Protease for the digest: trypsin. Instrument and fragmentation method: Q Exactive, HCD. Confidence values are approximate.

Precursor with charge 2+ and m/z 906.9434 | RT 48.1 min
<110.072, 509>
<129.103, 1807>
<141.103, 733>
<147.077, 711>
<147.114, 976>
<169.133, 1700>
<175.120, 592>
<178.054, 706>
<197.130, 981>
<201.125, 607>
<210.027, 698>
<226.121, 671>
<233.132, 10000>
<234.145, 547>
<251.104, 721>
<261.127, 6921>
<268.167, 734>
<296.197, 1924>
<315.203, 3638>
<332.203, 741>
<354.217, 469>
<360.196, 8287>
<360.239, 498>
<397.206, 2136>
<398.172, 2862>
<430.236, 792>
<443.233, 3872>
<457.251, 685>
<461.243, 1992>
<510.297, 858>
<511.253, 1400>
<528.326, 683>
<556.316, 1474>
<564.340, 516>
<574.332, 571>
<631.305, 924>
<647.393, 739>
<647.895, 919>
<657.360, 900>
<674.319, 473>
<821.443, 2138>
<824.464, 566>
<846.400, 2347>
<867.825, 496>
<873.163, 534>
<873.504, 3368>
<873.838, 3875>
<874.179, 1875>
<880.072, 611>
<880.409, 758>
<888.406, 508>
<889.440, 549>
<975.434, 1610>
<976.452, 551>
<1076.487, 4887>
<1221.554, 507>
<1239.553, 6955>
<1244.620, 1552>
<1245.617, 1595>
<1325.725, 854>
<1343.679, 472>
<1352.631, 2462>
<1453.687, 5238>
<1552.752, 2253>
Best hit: M(ox)IVTLYTESQNSDPAK, probability 99%
Monoisotopic mass: 1811.8611 Da | Share of listed intensity explained: 63% | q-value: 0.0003 | Stretches of unproven order: M1-I2, S9-Q10, N11-S12, P14-A15
Peak labels:
| m/z | ion |
|---|---|
| 233.13 | a2 |
| 360.20 | b3 |
| 1239.55 | y11 |
| 261.13 | b2 |
| 1453.69 | y13 |
| 1076.49 | y10 |
| 443.23 | b4-H2O |
| 315.20 | y3 |
| 1352.63 | y12 |
| 846.40 | y8 |
| 1552.75 | y14 |
| 461.24 | b4 |
| 296.20 | b3-CH4SO |
| 129.10 | y1-H2O |
| 975.43 | y9 |
| 556.32 | b5-H2O |
| 197.13 | b2-CH4SO |
| 147.11 | y1 |
| 631.31 | y6 |
| 430.24 | y4 |
| 332.20 | a3 |
| 201.13 | y2-NH3 |
| 574.33 | b5 |
| 1221.55 | y11-H2O |